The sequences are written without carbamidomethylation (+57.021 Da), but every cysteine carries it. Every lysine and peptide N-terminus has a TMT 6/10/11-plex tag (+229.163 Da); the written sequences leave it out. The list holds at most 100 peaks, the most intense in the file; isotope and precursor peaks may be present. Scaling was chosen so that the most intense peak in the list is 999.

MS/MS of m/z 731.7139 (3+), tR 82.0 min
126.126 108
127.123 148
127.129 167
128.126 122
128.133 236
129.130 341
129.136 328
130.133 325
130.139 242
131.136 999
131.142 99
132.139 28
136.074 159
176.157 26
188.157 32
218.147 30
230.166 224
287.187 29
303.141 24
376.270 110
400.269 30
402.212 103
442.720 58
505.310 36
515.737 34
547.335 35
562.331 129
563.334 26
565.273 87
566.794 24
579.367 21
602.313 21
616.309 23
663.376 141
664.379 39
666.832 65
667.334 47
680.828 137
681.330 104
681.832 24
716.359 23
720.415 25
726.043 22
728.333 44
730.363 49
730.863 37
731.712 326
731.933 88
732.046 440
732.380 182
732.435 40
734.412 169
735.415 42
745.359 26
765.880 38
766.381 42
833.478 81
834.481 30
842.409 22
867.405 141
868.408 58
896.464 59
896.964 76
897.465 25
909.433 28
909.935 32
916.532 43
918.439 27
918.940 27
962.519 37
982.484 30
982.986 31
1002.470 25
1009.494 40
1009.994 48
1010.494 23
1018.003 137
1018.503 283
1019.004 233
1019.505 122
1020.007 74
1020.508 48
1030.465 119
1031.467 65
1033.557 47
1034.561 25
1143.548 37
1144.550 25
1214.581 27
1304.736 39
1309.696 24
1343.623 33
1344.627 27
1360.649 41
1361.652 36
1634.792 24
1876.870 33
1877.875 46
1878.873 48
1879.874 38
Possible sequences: {"GDYYRYLAEVATGEK": 0.99}
Monoisotopic mass: 2192.1519 Da
Intensity explained: 77%
Cleavages seen: 13 of 14
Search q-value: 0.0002
Precursor neutral mass: 2192.120 Da
Residues the ladder does not order: Y6-L7
Identified fragments: 131.136 is tag reporter | 732.046 is p(3+) M+1 | 129.130 is tag reporter | 129.136 is tag reporter | 731.712 is p(3+) | 130.133 is tag reporter | 130.139 is tag reporter | 128.133 is tag reporter | 230.166 is whole tag | 732.380 is p(3+) M+2 | 734.412 is y5 | 127.129 is tag reporter | 136.074 is imm Y | 127.123 is tag reporter | 867.405 is b5-NH3 | 663.376 is y4 | 680.828 is b9(2+) | 562.331 is y3 | 128.126 is tag reporter | 1030.465 is b6-NH3 | 376.270 is y1 | 126.126 is tag reporter | 681.330 is b9(2+) M+1 | 402.212 is b2 | 131.142 is tag reporter | 565.273 is b3 | 833.478 is y6 | 896.964 is y13(2+) M+1 | 1031.467 is b6-NH3 M+1 | 896.464 is y13(2+) | 868.408 is b5-NH3 M+1 | 442.720 is b5(2+) | 1033.557 is y8 | 728.333 is b4 | 735.415 is y5 M+1 | 766.381 is b11(2+) M+1 | 1360.649 is b9 | 664.379 is y4 M+1 | 765.880 is b11(2+) | 1143.548 is b7-NH3 | 962.519 is y7 | 1361.652 is b9 M+1 | 505.310 is y2 | 515.737 is b6-NH3(2+) | 1343.623 is b9-NH3 | 909.935 is b14(2+) M+1 | 834.481 is y6 M+1 | 287.187 is b1 | 909.433 is b14(2+) | 132.139 is tag reporter M+1 | 1344.627 is b9-NH3 M+1 | 1214.581 is b8-NH3 | 563.334 is y3 M+1 | 1034.561 is y8 M+1 | 897.465 is y13(2+) M+2 | 1144.550 is b7-NH3 M+1 | 681.832 is b9(2+) M+2 | 1309.696 is y10 | 616.309 is b8(2+) | 726.043 is p-NH3(3+)

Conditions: The biological source of the sample is Mus musculus. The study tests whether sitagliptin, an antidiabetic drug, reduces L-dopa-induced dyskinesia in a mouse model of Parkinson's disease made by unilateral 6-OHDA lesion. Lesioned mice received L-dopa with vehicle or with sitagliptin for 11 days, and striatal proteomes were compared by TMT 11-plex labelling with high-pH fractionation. Striatal proteins digested on S-Trap with trypsin/LysC, TMT 11-plex labelled, pooled, high-pH reversed-phase fractionated into 24 fractions; nanoLC on C18 with Orbitrap Exploris 240 plus FAIMS Pro (CV -45/-60), HCD MS/MS. The sample: run type: fraction series; material: striatum; mixed conditions: vehicle + L-dopa and sitagliptin + L-dopa; fraction: fraction 07. Proteins were proteolysed with trypsin. Instrument: Orbitrap Exploris 240; fragmentation: HCD.